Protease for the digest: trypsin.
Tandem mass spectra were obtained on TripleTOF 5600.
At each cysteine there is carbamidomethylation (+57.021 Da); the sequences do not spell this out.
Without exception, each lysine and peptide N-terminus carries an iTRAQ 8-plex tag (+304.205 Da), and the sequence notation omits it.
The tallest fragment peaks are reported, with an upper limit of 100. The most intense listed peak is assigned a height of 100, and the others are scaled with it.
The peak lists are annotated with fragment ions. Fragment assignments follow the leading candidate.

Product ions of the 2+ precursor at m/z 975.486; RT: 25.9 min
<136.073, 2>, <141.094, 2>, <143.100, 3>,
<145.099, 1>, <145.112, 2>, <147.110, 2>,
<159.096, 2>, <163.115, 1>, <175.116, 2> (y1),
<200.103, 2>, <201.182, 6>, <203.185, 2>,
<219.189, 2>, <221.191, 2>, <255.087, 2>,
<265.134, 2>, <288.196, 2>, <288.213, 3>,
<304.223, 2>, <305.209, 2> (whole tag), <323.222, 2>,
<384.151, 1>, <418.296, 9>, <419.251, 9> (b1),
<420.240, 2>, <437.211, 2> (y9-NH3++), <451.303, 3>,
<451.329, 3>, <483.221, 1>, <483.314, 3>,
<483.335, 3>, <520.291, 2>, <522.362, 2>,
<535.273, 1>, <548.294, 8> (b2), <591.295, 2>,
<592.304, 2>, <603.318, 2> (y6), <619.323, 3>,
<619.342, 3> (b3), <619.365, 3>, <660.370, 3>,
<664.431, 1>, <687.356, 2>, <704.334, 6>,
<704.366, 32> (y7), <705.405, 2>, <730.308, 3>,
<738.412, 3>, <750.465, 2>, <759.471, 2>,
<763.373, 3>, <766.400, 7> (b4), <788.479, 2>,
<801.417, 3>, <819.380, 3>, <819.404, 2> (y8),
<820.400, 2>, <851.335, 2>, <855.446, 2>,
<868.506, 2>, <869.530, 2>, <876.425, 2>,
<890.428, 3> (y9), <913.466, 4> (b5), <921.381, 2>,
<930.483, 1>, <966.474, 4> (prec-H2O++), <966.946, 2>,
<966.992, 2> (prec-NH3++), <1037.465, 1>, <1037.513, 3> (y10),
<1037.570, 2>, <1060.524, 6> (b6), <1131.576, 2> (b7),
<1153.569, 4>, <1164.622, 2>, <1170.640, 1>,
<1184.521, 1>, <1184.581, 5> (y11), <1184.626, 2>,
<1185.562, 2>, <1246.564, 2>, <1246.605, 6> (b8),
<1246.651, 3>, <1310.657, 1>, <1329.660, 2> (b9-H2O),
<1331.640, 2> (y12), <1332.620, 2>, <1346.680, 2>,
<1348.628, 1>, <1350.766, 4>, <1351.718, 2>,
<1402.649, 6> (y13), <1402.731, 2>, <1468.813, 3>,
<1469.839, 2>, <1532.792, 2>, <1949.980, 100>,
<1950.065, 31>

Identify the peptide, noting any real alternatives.
NEAFFFAN[+0.9840]TAAQASR (99%)